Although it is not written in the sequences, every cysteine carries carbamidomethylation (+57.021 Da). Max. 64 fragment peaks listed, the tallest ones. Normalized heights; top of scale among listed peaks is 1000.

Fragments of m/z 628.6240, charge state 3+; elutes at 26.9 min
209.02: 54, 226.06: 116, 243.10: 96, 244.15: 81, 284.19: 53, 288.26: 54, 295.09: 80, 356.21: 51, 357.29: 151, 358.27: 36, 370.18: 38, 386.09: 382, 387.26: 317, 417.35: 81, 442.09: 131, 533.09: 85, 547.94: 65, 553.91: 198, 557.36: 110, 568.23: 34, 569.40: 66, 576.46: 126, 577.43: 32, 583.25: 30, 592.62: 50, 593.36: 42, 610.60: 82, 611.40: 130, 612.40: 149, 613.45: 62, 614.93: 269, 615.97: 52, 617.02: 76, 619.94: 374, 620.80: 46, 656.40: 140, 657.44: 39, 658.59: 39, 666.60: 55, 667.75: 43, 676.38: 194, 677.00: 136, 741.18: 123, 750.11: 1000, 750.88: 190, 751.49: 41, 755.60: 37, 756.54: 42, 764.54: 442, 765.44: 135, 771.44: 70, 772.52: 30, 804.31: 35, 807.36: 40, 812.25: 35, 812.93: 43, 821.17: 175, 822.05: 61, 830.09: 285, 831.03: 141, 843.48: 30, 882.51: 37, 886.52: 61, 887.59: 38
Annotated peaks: 357.29 -> y3 | 569.40 -> y5 | 656.40 -> y6 | 771.44 -> y7 | 886.52 -> y8 | 576.46 -> y10++ | 619.94 -> y11++ | 676.38 -> y12++ | 750.11 -> y13++ | 830.09 -> y14++ | 553.91 -> y14+++ | 226.06 -> b2 | 386.09 -> b3 | 533.09 -> b4 | 557.36 -> b9++ | 614.93 -> b10++ | 764.54 -> b13++ | 209.02 -> b2-NH3 | 821.17 -> b14++ or y14-H2O++ | 358.27 -> y3 iso1 | 657.44 -> y6 iso1 | 772.52 -> y7 iso1 | 887.59 -> y8 iso1
Sequence: NE[-18.0106]CFLSHKDDSPDLPK [highly likely, 90%]
Chemical formula: C81H122N22O28S; Intensity explained: 59%; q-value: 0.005; Species: Bos taurus; Measured neutral mass: 1882.850 Da

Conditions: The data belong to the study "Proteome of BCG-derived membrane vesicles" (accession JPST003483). Species sampled: Mycobacterium tuberculosis variant bovis BCG. Recorded for this sample: strain: BCG; material: membrane vesicles; extract: SDS-PAGE in-gel tryptic digest. Proteins were digested with trypsin. Instrument used: LTQ Orbitrap Velos Pro. Fragment tolerance: 0.5 m/z.